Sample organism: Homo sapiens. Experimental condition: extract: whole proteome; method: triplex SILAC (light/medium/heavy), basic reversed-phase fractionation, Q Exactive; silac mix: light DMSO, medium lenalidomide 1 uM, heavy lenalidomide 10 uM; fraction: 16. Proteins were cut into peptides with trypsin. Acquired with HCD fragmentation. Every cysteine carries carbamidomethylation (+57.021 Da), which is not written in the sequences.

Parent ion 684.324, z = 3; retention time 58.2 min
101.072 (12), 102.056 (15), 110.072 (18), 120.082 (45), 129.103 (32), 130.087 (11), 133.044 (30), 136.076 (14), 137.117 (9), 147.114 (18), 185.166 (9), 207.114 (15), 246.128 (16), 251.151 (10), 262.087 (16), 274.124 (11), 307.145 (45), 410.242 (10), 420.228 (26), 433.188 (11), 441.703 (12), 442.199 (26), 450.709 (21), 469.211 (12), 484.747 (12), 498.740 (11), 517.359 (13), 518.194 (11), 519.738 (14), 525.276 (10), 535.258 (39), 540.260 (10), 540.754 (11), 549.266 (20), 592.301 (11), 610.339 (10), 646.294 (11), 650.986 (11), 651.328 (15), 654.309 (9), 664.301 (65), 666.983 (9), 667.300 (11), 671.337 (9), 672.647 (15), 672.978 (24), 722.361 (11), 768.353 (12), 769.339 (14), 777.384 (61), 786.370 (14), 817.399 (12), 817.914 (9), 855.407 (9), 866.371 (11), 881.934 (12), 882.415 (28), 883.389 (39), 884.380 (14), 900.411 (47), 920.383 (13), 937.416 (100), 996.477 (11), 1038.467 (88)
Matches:
1. QGKIDEDNLTCLEDLCK - 0.99
PTMs: only the fixed ones | Monoisotopic mass: 2049.9347 Da | Source protein: Caspase-10 (CASP10, Q92851) | Position in protein: 159-175 | Organism: Homo sapiens | Observed mass: 2049.950 Da
Assigned peaks:
101.072 → a_1
102.056 → E immonium
129.103 → y_1-H2O
130.087 → y_1-NH3
133.044 → C(cam) immonium
147.114 → y_1
246.128 → int. CL-CO
262.087 → int. TC
274.124 → int. CL
307.145 → y_2
410.242 → b_4-NH3
420.228 → y_3
441.703 → b_8-H2O^2
442.199 → b_8-NH3^2
450.709 → b_8^2
469.211 → y_7^2
498.740 → b_9-NH3^2
518.194 → int. CLED
519.738 → y_8^2
525.276 → b_5-NH3
535.258 → y_4
549.266 → b_10-NH3^2
646.294 → y_5-H2O
654.309 → b_6-NH3
664.301 → y_5
671.337 → b_6
768.353 → b_7-H2O
769.339 → b_7-NH3
777.384 → y_6
786.370 → b_7
883.389 → b_8-NH3
900.411 → b_8
920.383 → y_7-NH3
937.416 → y_7
996.477 → b_9-NH3
1038.467 → y_8